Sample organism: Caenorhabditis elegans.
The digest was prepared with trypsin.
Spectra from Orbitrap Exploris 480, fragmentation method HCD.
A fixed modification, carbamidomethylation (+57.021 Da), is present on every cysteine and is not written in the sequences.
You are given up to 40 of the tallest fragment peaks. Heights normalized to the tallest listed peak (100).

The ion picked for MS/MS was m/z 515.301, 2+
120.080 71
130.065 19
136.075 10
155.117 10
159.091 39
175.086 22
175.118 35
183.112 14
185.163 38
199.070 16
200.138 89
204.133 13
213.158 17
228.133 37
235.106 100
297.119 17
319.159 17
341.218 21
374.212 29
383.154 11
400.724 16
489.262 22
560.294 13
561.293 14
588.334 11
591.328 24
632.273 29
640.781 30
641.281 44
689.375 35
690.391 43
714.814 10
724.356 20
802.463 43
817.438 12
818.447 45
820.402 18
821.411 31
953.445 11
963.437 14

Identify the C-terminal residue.
It is lysine (K).

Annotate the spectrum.
204.133 is y2, 319.159 is y3, 489.262 is y5, 588.334 is y6, 689.375 is y7, 802.463 is y8, 228.133 is b2, 341.218 is b3, 200.138 is a2

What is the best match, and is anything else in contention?
NLLTVAVN[+0.9840]GK - near certain, 99%

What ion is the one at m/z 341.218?
It is b3 at m/z 341.218: the first 3 residues (NLL), charge 1+.